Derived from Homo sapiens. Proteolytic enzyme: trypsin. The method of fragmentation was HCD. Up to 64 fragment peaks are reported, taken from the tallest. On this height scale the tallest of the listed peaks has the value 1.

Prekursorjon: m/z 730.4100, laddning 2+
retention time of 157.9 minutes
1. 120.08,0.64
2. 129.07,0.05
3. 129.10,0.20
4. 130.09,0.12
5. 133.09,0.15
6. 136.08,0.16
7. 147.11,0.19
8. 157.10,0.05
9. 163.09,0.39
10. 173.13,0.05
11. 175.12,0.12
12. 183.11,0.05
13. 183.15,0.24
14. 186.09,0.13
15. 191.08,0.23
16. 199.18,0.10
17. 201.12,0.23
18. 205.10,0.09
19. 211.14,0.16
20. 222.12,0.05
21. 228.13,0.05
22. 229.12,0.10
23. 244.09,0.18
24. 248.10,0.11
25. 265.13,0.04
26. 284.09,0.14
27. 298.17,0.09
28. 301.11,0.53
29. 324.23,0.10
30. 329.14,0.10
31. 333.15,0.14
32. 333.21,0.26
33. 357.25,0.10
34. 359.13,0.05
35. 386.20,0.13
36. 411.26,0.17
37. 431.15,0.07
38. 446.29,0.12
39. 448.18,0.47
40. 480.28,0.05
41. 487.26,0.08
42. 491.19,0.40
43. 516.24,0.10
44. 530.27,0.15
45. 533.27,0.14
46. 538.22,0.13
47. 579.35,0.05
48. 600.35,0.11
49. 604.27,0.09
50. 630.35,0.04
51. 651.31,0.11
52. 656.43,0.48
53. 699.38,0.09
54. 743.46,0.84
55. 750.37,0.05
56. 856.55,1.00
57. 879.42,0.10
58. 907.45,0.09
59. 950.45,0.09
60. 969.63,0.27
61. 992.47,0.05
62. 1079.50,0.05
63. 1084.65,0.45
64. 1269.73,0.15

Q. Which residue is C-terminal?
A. K (lysine).

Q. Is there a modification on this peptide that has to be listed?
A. Yes, it is modified: carbamylation on the N-terminus.

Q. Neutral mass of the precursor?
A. 1458.805 Da, where the mass equals 2 times (m/z − 1.00728).

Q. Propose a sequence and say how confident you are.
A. (carb)-FGQDIISPLLSVK - high, 99%

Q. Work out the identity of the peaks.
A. Imm-F at 120.08 | y1-H2O at 129.10 | y1-NH3 at 130.09 | y1 at 147.11 | a1 at 163.09 | internal IS-CO at 173.13 | internal IS-H2O at 183.11 | internal PL-CO at 183.15 | internal GQ at 186.09 | b1 at 191.08 | internal IS at 201.12 | internal PL at 211.14 | internal DI at 229.12 | internal QD at 244.09 | b2 at 248.10 | internal ISP at 298.17 | internal GQD at 301.11 | internal PLL at 324.23 | y3 at 333.21 | b3-NH3 at 359.13 | internal IISP at 411.26 | y4 at 446.29 | b4 at 491.19 | b5 at 604.27 | y6 at 656.43 | y7 at 743.46 | y8 at 856.55 | y9 at 969.63 | y10 at 1084.65 | y12 at 1269.73